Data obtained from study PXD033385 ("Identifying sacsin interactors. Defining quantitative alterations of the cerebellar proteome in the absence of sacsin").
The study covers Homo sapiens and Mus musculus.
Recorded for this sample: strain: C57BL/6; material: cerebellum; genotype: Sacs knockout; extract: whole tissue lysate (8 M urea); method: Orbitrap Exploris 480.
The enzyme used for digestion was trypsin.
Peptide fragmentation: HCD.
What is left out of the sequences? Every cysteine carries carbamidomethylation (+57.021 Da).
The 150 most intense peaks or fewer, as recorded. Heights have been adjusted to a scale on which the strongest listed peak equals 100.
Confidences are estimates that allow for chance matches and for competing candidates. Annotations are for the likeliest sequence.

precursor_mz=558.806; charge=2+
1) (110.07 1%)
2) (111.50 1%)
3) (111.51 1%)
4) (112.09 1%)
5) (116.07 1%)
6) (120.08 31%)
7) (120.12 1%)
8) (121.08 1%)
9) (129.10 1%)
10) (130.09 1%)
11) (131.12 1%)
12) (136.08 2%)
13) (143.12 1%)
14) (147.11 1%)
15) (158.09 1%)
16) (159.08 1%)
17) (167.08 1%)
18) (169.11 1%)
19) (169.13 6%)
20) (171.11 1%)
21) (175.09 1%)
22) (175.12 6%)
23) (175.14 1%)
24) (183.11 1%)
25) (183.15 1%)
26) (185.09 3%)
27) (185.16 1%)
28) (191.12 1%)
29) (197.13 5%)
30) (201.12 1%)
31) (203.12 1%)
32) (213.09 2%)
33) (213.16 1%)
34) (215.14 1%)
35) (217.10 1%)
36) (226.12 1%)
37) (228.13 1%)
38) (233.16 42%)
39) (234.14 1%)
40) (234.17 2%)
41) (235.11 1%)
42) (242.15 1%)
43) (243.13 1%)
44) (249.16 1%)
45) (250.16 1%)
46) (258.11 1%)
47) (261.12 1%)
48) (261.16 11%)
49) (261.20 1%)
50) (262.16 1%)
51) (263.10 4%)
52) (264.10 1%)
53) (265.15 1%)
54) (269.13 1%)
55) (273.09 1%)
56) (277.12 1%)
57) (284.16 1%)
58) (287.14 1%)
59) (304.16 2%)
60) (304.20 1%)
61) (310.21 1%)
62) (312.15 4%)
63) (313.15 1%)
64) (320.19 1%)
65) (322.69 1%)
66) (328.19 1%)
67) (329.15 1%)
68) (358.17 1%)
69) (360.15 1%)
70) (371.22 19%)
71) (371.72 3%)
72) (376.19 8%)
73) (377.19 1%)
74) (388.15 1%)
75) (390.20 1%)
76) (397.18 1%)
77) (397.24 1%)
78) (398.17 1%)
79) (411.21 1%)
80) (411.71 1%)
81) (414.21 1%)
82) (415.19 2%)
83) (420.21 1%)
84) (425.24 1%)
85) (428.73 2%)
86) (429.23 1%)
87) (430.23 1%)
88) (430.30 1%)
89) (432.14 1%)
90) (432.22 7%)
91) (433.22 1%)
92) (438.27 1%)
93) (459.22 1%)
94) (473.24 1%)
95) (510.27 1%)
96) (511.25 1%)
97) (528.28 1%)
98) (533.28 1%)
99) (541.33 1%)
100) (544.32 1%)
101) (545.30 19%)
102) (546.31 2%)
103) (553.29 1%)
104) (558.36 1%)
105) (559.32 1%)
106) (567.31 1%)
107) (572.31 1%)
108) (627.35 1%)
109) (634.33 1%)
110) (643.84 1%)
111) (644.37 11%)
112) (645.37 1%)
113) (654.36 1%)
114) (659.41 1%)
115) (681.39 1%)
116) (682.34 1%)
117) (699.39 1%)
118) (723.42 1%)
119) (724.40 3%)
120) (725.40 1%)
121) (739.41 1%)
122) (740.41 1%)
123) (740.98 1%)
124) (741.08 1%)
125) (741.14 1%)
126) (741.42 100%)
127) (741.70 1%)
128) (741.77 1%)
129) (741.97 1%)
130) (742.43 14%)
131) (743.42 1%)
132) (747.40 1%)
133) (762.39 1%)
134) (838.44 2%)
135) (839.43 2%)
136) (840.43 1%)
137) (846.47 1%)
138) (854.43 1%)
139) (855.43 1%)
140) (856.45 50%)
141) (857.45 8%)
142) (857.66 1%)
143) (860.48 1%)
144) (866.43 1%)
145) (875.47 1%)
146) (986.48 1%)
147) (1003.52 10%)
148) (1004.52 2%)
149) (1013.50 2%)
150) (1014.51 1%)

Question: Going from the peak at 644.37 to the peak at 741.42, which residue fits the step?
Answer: The peaks are 97.05 apart, matching proline (P) with residue mass 97.05.

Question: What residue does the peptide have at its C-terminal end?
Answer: R, arginine.

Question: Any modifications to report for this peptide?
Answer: No, none.

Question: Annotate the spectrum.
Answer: 175.12 = y1 | 304.16 = y2 | 432.22 = y3 | 545.30 = y4 | 644.37 = y5 | 322.69 = y5^2 | 741.42 = y6 | 371.22 = y6^2 | 856.45 = y7 | 428.73 = y7^2 | 1003.52 = y8 | 261.16 = b2 | 376.19 = b3 | 473.24 = b4 | 572.31 = b5 | 158.09 = y1-17 | 287.14 = y2-17 | 414.21 = y3-18 | 415.19 = y3-17 | 528.28 = y4-17 | 627.35 = y5-17 | 723.42 = y6-18 | 724.40 = y6-17 | 838.44 = y7-18 | 839.43 = y7-17 | 420.21 = y7-17^2 | 358.17 = b3-18 | 233.16 = a2 | 544.32 = a5 | 169.13 = int PV-28 | 185.09 = int DP-28 | 185.16 = int VI-28 | 197.13 = int PV | 213.09 = int DP | 213.16 = int VI | 235.11 = int FD-28 | 242.15 = int IQ | 258.11 = int QE | 263.10 = int FD | 310.21 = int PVI | 312.15 = int DPV | 360.15 = int FDP | 425.24 = int DPVI | 438.27 = int PVIQ | 459.22 = int FDPV | 567.31 = int PVIQE | 112.09 = imm R-17 | 120.08 = imm F | 121.08 = imm F isotope | 234.17 = a2 isotope | 262.16 = b2 isotope | 264.10 = int FD isotope | 371.72 = y6^2 isotope | 377.19 = b3 isotope | 429.23 = y7^2 isotope | 433.22 = y3 isotope | 546.31 = y4 isotope | 645.37 = y5 isotope | 725.40 = y6-17 isotope | 840.43 = y7-17 isotope | 857.45 = y7 isotope | 1004.52 = y8 isotope

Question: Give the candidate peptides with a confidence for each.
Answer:
* LFDPVIQER (0.99)

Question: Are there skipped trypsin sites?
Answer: No missed sites.

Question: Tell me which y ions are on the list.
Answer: y1, y2, y3, y4, y5, y6, y7 and y8.

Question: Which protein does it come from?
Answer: Creatine kinase U-type, mitochondrial (CKMT1A, P12532, Homo sapiens), residues 121 to 129; number of other genes with the same peptide: 1.